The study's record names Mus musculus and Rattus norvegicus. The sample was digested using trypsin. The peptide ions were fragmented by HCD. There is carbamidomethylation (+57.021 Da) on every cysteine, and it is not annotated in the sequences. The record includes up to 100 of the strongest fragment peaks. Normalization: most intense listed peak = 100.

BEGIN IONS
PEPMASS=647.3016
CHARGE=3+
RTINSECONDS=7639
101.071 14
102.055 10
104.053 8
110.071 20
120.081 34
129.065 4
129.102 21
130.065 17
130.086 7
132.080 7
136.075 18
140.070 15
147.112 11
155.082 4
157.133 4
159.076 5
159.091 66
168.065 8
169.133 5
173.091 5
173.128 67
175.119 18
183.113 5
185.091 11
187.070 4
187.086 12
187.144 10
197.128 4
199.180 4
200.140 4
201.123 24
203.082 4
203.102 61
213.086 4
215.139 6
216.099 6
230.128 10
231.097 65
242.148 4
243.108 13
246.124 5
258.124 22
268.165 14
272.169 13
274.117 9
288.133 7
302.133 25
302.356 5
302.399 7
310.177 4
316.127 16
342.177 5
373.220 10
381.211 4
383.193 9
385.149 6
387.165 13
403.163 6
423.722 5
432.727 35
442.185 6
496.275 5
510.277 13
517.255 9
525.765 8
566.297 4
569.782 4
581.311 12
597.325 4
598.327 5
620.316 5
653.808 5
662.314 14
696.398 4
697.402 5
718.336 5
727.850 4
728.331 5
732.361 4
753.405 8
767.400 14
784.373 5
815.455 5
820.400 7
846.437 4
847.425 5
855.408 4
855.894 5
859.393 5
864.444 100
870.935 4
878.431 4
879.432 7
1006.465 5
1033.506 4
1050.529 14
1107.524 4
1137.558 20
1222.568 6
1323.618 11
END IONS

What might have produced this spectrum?
TEAWEWSWPWAHTPR
Chance of being right: 99%

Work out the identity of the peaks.
864.444 y7
159.091 imm. W
231.097 b2
203.102 a2
432.727 y7 2+
302.133 b3
258.124 int AW
110.071 imm. H
1137.558 y9
175.119 y1
316.127 int WE
662.314 y10 2+
1050.529 y8
767.400 y6
387.165 int EAW
272.169 y2
510.277 y4
581.311 y5
1323.618 y10
373.220 y3
102.055 imm. E
230.128 int AW-CO
517.255 y8-NH3 2+
274.117 int WS
525.765 y8 2+
288.133 int WE-CO
403.163 int EWS
385.149 int EWS-H2O
847.425 y7-NH3
653.808 y10-NH3 2+
246.124 int WS-CO
423.722 y7-H2O 2+
718.336 y11-NH3 2+
855.408 y13 2+
846.437 y7-H2O
1033.506 y8-NH3
213.086 b2-H2O

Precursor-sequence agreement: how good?
Against the calculated m/z of 647.3007, the error is +1.4 ppm.

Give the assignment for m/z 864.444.
At m/z 864.444 the ion is y7, which denotes the last 7 residues (PWAHTPR), charge 1+.

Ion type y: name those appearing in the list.
y1, y2, y3, y4, y5, y6, y7, y8, y9, y10 and y13.

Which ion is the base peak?
The peak at m/z 864.444 is the ion y7, which here means the last 7 residues (PWAHTPR), charge 1+.